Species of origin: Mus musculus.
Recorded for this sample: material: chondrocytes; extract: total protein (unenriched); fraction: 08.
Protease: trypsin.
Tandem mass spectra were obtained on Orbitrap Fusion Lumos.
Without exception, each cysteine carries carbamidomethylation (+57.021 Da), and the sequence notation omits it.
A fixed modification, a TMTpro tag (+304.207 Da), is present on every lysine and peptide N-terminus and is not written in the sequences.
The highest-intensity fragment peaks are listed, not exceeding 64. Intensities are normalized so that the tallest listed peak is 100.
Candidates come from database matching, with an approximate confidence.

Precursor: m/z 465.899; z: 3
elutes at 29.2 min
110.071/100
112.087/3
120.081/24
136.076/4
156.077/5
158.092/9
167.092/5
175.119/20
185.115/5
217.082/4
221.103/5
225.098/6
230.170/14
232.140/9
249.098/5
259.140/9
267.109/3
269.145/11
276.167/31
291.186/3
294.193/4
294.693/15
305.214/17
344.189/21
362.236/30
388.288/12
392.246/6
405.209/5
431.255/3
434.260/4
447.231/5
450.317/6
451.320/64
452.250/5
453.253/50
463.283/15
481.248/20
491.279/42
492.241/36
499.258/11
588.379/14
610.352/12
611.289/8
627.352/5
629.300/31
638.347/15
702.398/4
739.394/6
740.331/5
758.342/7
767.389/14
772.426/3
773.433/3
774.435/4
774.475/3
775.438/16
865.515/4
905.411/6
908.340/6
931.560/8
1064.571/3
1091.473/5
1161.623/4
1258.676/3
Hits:
1. GEFEHSETR	0.99
Elemental formula: C53[13C]7H91N15[15N]2O21 | Theoretical neutral mass: 1394.6751 Da | Intensity explained: 56% | Cleavages seen: 8 of 8 | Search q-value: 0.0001 | Observed mass: 1394.675 Da
Identified fragments: imm H 110.071 | imm R-NH3 112.087 | imm F 120.081 | y1-NH3 158.092 | y1 175.119 | internal-SE 217.082 | internal-HS 225.098 | internal-EH-H2O 249.098 | y2-NH3 259.140 | internal-EH 267.109 | y2 276.167 | cleaved tag 305.214 | b1 362.236 | y3 405.209 | a2 463.283 | b2 491.279 | y4 492.241 | a3 610.352 | b8^2+ 611.289 | y5 629.300 | b3 638.347 | a4 739.394 | y6-H2O 740.331 | y6 758.342 | b4 767.389 | y7 905.411